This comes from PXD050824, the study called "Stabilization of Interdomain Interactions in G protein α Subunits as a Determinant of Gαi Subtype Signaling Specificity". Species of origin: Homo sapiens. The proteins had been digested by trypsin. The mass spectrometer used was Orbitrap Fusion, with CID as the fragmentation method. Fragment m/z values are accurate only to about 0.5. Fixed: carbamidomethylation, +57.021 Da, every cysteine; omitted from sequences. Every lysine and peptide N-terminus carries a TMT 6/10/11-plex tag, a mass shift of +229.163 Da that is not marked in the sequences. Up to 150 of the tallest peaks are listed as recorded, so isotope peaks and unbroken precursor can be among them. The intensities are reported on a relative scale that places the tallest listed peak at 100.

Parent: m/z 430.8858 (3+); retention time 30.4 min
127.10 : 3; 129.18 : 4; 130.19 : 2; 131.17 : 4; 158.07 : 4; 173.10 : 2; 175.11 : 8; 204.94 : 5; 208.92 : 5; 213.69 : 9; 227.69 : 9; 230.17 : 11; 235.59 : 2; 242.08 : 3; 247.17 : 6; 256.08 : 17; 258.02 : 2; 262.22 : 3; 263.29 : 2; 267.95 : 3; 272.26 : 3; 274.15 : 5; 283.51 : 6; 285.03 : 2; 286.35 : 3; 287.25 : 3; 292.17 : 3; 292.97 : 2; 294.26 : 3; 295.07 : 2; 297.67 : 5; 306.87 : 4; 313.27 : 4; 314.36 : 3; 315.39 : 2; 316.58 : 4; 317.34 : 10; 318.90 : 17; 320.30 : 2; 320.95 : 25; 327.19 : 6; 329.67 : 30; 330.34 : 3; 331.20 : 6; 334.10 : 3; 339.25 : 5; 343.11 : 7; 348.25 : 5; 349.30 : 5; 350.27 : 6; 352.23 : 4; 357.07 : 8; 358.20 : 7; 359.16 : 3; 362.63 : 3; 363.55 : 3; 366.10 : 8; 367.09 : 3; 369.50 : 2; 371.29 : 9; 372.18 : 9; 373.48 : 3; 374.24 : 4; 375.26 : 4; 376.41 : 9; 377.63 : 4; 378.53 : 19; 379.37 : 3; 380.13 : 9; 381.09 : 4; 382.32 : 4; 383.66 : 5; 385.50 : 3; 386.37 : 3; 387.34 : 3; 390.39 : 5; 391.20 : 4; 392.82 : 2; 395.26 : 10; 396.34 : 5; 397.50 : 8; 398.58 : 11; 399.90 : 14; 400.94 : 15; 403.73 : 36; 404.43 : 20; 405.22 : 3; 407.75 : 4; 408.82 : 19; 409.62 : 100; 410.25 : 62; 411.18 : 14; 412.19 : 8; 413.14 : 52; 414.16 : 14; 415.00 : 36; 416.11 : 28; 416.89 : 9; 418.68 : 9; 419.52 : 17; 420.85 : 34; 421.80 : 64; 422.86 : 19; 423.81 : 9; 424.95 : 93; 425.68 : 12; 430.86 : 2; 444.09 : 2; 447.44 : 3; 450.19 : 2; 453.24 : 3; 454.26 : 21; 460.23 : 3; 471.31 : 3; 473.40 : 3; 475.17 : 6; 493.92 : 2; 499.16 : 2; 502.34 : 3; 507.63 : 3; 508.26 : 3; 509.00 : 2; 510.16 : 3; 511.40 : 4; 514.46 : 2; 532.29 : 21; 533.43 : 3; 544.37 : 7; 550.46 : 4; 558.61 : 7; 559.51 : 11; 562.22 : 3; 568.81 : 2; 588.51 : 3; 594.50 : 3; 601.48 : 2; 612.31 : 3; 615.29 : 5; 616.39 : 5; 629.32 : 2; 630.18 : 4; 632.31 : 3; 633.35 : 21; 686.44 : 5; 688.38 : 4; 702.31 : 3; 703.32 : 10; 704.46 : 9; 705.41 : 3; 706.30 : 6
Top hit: SHGM[+15.9949]TGAQTR
Reliability: confident, 99%
PTMs: oxidation on M4 | Molecular formula: C48[13C]4H88N17[15N]O18S | Calculated mass: 1289.6349 Da | Mass error: +0.5 ppm | Share of listed intensity explained: 20% | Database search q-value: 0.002 | Source protein: Bridge-like lipid transfer protein family member 1 (BLTP1, Q2LD37) | Position in protein: 3008-3017 | Stretches of unproven order: S1-H2, G3-M4, A7-T9
Fragment ions: y1 at 175.11, b2^2+ at 227.69, y6^2+ or b1 at 317.34, b4^2+ at 329.67, b5-H2O^2+ at 371.29, b5^2+ at 380.13, b6-H2O^2+ at 399.90, b6^2+ at 408.82, y8^2+ at 419.52, p-H2O^3+ at 424.95, b2 at 454.26, y5 at 532.29, y5 isotope at 533.43, y6 at 633.35